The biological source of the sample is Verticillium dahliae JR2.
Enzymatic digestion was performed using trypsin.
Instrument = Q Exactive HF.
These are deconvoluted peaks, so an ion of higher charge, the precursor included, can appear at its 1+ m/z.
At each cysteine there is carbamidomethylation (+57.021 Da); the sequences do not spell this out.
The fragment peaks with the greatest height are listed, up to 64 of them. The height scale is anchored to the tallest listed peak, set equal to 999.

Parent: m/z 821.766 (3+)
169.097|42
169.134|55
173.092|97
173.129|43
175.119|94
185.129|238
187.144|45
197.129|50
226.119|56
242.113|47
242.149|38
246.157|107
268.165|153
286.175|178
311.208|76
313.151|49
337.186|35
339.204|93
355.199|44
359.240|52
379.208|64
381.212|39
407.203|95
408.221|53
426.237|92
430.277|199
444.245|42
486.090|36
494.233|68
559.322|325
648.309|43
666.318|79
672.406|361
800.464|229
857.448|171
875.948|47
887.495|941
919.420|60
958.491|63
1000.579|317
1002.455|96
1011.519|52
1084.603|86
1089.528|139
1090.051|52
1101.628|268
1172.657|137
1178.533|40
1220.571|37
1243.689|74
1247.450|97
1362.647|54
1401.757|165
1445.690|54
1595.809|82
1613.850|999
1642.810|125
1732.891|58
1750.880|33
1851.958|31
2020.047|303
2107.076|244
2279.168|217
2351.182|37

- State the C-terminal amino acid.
  Arginine (R)

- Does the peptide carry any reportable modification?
  No reportable modification.

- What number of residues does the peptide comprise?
  Its length is 25 residues.

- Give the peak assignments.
  169.097 = int PA; 173.092 = int AT; 175.119 = y_1; 185.129 = b_2; 242.149 = int QL; 246.157 = y_2; 268.165 = b_3-H2O; 286.175 = b_3; 339.204 = b_4-H2O; 359.240 = y_3; 407.203 = int PATH; 426.237 = b_5-H2O; 430.277 = y_4; 444.245 = b_5; 559.322 = y_5; 672.406 = y_6; 800.464 = y_7; 887.495 = y_8; 1000.579 = y_9; 1084.603 = y_10-NH3; 1101.628 = y_10; 1172.657 = y_11; 1243.689 = y_12; 1401.757 = y_14; 1445.690 = b_16-H2O; 1613.850 = y_16; 1732.891 = y_17-H2O; 1851.958 = y_18; 2020.047 = y_20; 2107.076 = y_21; 2279.168 = y_23

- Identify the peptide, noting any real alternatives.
  LATASPATHPDGTAATLSQLEAIAR, very high

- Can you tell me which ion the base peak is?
  The peak at m/z 1613.850 is the ion y_16, which here means the last 16 residues (PDGTAATLSQLEAIAR), charge 1+.

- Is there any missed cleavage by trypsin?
  Missed sites: 0.

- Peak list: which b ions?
  b2, b3 and b5.

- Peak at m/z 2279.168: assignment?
  You are looking at y_23 at m/z 2279.168, which corresponds to the last 23 residues (TASPATHPDGTAATLSQLEAIAR), charge 1+.